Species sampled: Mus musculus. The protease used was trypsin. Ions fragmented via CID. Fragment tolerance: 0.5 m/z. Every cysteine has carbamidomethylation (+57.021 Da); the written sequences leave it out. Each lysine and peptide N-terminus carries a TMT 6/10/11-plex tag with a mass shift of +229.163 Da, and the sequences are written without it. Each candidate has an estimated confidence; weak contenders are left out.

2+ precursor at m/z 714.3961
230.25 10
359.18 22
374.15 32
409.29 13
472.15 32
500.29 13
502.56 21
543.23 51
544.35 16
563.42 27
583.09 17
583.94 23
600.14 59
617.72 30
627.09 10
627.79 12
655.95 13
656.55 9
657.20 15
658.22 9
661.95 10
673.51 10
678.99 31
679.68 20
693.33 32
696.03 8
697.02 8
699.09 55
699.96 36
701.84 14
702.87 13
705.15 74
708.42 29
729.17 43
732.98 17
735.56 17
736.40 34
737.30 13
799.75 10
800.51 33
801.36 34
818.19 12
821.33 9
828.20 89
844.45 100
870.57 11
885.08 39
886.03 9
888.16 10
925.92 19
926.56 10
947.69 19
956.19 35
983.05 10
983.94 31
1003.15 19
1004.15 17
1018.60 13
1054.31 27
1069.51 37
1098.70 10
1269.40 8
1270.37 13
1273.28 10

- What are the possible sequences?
  ELAWVPEAQR
Conf.: 99%

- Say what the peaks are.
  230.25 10 none
359.18 22 b1
374.15 32 y3
409.29 13 none
472.15 32 b2
500.29 13 none
502.56 21 none
543.23 51 b3
544.35 16 b3 13C
563.42 27 none
583.09 17 y5-NH3
583.94 23 none
600.14 59 y5
617.72 30 none
627.09 10 none
627.79 12 none
655.95 13 none
656.55 9 none
657.20 15 none
658.22 9 none
661.95 10 none
673.51 10 none
678.99 31 none
679.68 20 none
693.33 32 none
696.03 8 none
697.02 8 none
699.09 55 y6
699.96 36 none
701.84 14 none
702.87 13 none
705.15 74 precursor-H2O²⁺
708.42 29 none
729.17 43 b4
732.98 17 none
735.56 17 none
736.40 34 none
737.30 13 none
799.75 10 none
800.51 33 none
801.36 34 none
818.19 12 none
821.33 9 none
828.20 89 b5
844.45 100 none
870.57 11 none
885.08 39 y7
886.03 9 y7 13C
888.16 10 none
925.92 19 none
926.56 10 none
947.69 19 none
956.19 35 y8
983.05 10 none
983.94 31 none
1003.15 19 none
1004.15 17 none
1018.60 13 none
1054.31 27 b7
1069.51 37 y9
1098.70 10 none
1269.40 8 none
1270.37 13 none
1273.28 10 none

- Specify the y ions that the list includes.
  y3, y5, y6, y7, y8 and y9.

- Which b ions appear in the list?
  b1, b2, b3, b4, b5 and b7.

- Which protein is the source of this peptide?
  Zinc finger protein neuro-d4 (Dpf1, Q9QX66), residues 247 to 256.

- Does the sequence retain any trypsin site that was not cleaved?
  There are none.